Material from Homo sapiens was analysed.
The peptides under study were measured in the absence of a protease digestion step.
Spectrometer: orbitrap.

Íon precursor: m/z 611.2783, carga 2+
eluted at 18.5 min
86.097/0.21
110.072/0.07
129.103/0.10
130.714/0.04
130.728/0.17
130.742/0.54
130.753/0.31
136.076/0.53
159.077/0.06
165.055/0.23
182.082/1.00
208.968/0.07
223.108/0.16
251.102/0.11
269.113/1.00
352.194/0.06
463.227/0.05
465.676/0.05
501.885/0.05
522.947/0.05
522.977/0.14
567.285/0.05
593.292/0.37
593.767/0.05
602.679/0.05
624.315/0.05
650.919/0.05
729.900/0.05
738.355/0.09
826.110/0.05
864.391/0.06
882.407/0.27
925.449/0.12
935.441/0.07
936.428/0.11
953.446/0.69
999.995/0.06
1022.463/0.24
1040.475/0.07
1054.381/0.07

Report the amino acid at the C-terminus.
Y = tyrosine.

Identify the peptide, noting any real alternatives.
{"STIQHGNSGASY": 0.99}

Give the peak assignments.
86.10 Imm-L/I, 110.07 Imm-H, 136.08 Imm-Y, 159.08 int(AS), 182.08 y1, 251.10 y2-18, 269.11 y2, 567.29 b5, 624.32 b6, 738.36 b7, 864.39 b9-18, 882.41 b9, 925.45 a10, 935.44 b10-18, 936.43 b10-17, 953.45 b10, 1022.46 b11-18, 1040.48 b11